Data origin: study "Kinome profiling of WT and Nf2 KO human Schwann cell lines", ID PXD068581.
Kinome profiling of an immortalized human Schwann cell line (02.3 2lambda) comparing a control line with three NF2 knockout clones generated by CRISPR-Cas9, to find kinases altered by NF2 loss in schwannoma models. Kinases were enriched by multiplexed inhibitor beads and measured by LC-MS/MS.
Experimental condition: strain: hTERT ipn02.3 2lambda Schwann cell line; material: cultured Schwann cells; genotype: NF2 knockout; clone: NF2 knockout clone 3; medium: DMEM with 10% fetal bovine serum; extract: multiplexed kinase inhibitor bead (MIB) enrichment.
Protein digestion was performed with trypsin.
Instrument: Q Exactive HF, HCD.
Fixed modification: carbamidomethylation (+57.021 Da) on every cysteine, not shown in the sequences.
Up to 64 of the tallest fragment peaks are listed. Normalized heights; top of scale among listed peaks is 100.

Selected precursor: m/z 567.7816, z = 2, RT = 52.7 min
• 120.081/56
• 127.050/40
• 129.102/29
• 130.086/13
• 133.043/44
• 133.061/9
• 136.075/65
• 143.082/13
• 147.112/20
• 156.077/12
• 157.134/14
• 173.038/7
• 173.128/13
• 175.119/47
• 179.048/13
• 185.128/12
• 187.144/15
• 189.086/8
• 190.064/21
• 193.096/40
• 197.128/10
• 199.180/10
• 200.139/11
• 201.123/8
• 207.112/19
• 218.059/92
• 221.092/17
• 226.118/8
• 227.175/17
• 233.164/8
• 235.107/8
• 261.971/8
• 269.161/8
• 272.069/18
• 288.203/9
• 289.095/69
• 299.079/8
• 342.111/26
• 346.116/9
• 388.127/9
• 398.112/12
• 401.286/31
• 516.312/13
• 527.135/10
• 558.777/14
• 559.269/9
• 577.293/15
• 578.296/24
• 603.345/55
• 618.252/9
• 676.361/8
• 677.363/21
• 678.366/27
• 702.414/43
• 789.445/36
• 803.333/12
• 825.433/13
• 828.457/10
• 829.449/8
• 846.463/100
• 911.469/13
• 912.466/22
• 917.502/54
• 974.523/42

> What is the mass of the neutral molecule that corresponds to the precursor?
1133.549 Da, where the mass equals 2 times (m/z − 1.00728).

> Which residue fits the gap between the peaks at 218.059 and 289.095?
The spacing of 71.036 matches alanine (A), whose residue mass is 71.037.

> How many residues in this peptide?
Residues: 11.

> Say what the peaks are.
{"175.119": "y1 +R", "288.203": "y2 +I", "401.286": "y3 +I", "516.312": "y4 +D", "603.345": "y5 +S", "702.414": "y6 +V", "789.445": "y7 +S", "846.463": "y8 +G", "917.502": "y9 +A", "974.523": "y10 +G", "218.059": "b2 +CG", "289.095": "b3 +A", "346.116": "b4 +G", "828.457": "y8-18", "133.043": "a1", "190.064": "a2", "558.777": "precursor-18^2", "559.269": "precursor-17^2", "199.180": "internal-II-28", "227.175": "internal-II"}

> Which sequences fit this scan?
CGAGSVSDIIR
P(correct): 0.99